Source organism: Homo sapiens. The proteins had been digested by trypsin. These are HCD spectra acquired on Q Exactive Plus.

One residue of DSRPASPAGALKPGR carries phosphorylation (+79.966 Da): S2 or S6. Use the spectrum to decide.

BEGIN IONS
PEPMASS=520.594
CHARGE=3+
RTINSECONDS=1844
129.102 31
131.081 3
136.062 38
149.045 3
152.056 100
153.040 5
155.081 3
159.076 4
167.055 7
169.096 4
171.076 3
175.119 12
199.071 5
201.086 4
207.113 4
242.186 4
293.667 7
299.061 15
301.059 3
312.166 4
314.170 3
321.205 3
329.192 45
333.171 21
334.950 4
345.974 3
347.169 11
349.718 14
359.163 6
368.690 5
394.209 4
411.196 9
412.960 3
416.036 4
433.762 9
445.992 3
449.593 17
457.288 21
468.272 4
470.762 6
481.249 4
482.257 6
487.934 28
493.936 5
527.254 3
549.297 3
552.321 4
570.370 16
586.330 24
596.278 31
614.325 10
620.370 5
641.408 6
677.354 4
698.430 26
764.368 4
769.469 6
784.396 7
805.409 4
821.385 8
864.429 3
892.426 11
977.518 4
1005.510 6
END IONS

The observation of b3 at 359.163 and b5 at 527.254 is consistent with S6 and inconsistent with S2. S6 carries the modification: DSRPAS(ph)PAGALKPGR.

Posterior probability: 99%
Peak assignments: int(PG) at 155.081 | int(PA) at 169.096 | y1 at 175.119 | int(LK) at 242.186 | y3-NH3 at 312.166 | y6^2 at 321.205 | y3 at 329.192 | b7-H3PO4^2 at 347.169 | y7^2 at 349.718 | b3 at 359.163 | b9-H3PO4^2 at 411.196 | y9^2 at 433.762 | y4 at 457.288 | y10-H3PO4^2 at 468.272 | precursor-H3PO4^3 at 487.934 | b5 at 527.254 | y12-H3PO4^2 at 552.321 | y5 at 570.370 | b6-H3PO4 at 596.278 | y6 at 641.408 | y7 at 698.430 | b8-H3PO4 at 764.368 | y8 at 769.469 | b9-H3PO4 at 821.385 | b10-H3PO4 at 892.426 | b11-H3PO4 at 1005.510